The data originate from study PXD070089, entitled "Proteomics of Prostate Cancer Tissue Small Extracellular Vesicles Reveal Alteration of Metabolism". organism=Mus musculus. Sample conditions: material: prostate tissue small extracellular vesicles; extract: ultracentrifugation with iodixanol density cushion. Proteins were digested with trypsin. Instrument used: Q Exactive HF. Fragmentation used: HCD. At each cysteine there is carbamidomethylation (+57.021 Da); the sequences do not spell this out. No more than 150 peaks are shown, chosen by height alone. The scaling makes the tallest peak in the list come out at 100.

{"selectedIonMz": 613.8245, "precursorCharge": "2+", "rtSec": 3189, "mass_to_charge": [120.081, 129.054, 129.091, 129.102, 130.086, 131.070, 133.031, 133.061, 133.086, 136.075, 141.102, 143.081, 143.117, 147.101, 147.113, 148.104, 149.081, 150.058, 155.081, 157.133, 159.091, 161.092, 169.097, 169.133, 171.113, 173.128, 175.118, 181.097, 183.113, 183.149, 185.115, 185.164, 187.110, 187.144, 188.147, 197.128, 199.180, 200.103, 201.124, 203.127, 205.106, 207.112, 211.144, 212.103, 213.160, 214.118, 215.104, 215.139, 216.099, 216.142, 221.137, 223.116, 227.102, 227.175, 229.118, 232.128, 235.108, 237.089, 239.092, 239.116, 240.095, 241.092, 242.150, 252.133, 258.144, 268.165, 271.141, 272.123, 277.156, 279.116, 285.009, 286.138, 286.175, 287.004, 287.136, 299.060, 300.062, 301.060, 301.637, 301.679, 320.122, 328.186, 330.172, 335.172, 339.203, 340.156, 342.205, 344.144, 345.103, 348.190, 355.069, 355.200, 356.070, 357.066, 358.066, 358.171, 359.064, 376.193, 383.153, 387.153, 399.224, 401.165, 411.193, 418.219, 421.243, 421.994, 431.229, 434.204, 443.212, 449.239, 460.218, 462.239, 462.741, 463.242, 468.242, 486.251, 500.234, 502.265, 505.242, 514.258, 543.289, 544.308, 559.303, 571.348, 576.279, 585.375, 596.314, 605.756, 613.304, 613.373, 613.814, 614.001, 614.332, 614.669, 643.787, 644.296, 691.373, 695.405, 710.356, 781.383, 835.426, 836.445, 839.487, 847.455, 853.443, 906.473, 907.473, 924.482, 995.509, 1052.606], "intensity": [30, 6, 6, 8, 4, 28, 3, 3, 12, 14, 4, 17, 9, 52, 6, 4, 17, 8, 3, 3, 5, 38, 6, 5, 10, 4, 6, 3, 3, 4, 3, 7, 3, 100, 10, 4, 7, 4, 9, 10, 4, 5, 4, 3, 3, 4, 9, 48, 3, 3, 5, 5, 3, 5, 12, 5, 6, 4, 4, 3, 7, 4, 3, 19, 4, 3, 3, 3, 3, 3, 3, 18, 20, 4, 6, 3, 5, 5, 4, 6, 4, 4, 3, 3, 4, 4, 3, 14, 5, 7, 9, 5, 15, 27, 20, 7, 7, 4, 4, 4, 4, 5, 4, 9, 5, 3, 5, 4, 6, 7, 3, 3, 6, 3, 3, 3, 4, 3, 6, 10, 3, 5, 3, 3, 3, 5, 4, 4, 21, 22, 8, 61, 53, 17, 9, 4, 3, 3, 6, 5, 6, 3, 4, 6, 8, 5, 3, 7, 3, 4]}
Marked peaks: y(2) = 161.092 | y(3) = 232.128 | y(6) = 431.229 | b(2) = 215.139 | b(3) = 286.175 | b(4) = 449.239 | b(8) = 853.443 | b(9) = 924.482 | b(10) = 995.509 | y(2)-H2O = 143.081 | y(3)-H2O = 214.118 | b(2)-H2O = 197.128 | b(3)-H2O = 268.165 | b(5)-H2O = 544.308 | b(8)-H2O = 835.426 | b(9)-H2O = 906.473 | a(2) = 187.144 | a(4) = 421.243 | int(GAA) = 200.103 | int(SGA) = 216.099 | int(GAAA) = 271.141 | int(SGAA) = 287.136 | int(LAY) = 348.190 | immonium F = 120.081 | immonium Y = 136.075 | a(2) iso1 = 188.147 | b(2) iso1 = 216.142 | b(9)-H2O iso1 = 907.473
Proposed sequence: TLAYLFSGAAAAA (99%)
Modifications: none; Molecular formula: C57H87N13O17; Precursor error: +0.1 ppm; Intensity explained: 29%; Protein match: Myosin-1 (Myh1, Q5SX40); Location: 619-631; Organism: Mus musculus; Precursor neutral mass: 1225.634 Da; Order not fixed by the main ion series: T1-L2, L5-S7